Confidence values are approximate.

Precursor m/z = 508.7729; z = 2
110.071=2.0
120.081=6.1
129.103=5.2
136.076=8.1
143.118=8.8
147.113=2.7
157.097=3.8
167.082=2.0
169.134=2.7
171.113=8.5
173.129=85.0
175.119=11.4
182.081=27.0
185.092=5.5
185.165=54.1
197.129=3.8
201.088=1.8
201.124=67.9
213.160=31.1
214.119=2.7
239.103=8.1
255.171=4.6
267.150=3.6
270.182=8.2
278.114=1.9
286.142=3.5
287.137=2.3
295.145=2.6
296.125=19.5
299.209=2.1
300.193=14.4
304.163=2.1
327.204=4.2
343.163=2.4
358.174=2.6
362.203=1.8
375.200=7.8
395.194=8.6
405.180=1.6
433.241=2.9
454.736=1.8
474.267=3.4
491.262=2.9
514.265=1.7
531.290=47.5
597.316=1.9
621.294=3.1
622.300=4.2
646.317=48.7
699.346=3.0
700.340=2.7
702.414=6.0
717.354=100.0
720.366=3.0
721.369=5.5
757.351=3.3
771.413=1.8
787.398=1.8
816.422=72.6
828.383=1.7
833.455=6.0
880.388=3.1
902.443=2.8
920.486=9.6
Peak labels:
mz,ion
175.119,y(1)
304.163,y(2)
375.200,y(3)
474.267,y(4)
531.290,y(5)
646.317,y(6)
717.354,y(7)
816.422,y(8)
201.124,b(2)
300.193,b(3)
287.137,y(2)-NH3
358.174,y(3)-NH3
514.265,y(5)-NH3
699.346,y(7)-H2O
173.129,a(2)
129.103,internal GV-CO
143.118,internal VA-CO
157.097,internal GV
171.113,internal VA
185.165,internal LV-CO
201.088,internal AE
213.160,internal LV
286.142,internal VAD
343.163,internal VADG
Shortlist: {"SLVADGVAER": "99%"}
Mass error: +1.4 ppm | Bond coverage: 8 of 9 | Source protein: InaD-like protein (PATJ, Q8NI35) | Position in protein: 718-727 | Protein's organism: Homo sapiens | Neutral mass: 1015.531 Da

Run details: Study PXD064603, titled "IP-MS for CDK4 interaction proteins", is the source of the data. The sample was obtained from Homo sapiens. Sample conditions: strain: HEK-293T; material: cells; genotype: Flag empty vector; treatment: anti-Flag immunoprecipitation; time: 48 h after transfection; extract: Flag M2-agarose pull-down, SDS-PAGE. The proteins had been digested by trypsin. Instrument = Orbitrap Fusion Lumos; fragmentation = HCD.